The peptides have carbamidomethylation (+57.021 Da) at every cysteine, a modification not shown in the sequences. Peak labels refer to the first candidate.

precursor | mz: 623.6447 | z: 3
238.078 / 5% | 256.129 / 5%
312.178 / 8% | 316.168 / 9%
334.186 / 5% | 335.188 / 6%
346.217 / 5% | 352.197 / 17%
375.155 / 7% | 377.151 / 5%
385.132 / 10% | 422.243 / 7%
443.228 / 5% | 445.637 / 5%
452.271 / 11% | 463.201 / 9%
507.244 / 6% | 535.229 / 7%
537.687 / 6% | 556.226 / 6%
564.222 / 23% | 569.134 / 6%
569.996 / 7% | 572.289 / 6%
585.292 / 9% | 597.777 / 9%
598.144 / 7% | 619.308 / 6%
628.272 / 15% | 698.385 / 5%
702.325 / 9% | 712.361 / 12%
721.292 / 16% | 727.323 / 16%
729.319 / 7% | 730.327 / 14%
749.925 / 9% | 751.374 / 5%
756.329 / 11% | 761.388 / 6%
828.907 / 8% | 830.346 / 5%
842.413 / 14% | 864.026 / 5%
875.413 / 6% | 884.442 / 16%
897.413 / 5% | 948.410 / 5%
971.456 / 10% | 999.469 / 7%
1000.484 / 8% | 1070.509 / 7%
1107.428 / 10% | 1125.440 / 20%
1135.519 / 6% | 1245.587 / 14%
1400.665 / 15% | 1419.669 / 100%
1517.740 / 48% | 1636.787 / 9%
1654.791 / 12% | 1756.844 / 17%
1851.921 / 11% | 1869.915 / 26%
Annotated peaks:
mz,ion
312.178,y2 +HR
585.292,y4 +LC
698.385,y5 +L
884.442,y7 +GE
999.469,y8 +D
1517.740,y13
1654.791,y14 +H
352.197,b3 +LTH
1400.665,y12-H2O
1636.787,y14-H2O
334.186,b3-H2O
535.229,int PQGHD
Putative peptide: LTHVPQGHDGELLCHR
ID confidence: 90%
Modified residues: only the fixed ones; Chemical formula: C79H125N27O24S; Mass error: +0.6 ppm; Share of listed intensity explained: 22%; Backbone bonds with an ion: 7 of 15; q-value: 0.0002; Protein match: Epididymis-specific alpha-mannosidase (MAN2B2, Q9Y2E5); Location: 684-699; Precursor neutral mass: 1867.912 Da; Residues whose order the peaks leave open: L1-T2, V4-H8, G10-E11, L13-C14, H15-R16

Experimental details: The material is from Homo sapiens. Protease for the digest: trypsin. Spectra were acquired on timsTOF Pro. Where isotope peaks gave a fragment's charge, it was converted to its singly charged m/z.